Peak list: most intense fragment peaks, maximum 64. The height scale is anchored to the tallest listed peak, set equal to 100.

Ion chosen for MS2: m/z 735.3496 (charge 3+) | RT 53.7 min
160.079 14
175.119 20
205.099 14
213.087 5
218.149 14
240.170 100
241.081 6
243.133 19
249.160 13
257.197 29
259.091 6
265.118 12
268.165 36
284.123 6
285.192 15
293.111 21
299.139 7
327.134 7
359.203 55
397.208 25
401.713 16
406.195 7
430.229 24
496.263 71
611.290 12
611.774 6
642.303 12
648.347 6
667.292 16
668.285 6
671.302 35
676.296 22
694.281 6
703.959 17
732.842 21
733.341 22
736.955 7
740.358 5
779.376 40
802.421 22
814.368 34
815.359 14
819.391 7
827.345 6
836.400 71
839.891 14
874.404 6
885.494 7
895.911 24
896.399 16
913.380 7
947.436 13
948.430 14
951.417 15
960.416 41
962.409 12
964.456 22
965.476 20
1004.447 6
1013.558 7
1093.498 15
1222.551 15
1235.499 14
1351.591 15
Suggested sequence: [Carbamyl]-KIEYYLEEEQGPADHPSR
Posterior probability: 99%
Alternative assignments: none found
Modifications: carbamylation on the N-terminus | Chemical formula: C96H142N26O34 | Theoretical neutral mass: 2203.0182 Da | Matched intensity: 62% | Bonds covered: 14 of 17 | Taxon: Homo sapiens
Labelled peaks: y8 836.400, y4 496.263, y3 359.203, y16^2 960.416, y7 779.376, b2-17 268.165, y14^2 814.368, a2 257.197, b3-17 397.208, y15^2 895.911, y12^2 676.296, y9 964.456, y13^2 13C 733.341, y13^2 732.842, internal-EY 293.111, y1 175.119, internal-IE 243.133, y12-18^2 667.292, y10 1093.498, y16-18^2 951.417, y12 1351.591, y11 1222.551, b2 285.192, y9-17 947.436, internal-EY-28 265.118, y5 611.290, internal-YY 327.134, internal-YY-28 299.139, internal-IEY 406.195, internal-EE-18 241.081, y11^2 611.774, internal-PAD 284.123, internal-EE 259.091, b5 740.358

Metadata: The sample was prepared from Homo sapiens. Sample details: strain: LoVo. The protease here was trypsin. The peptide ions were fragmented by HCD.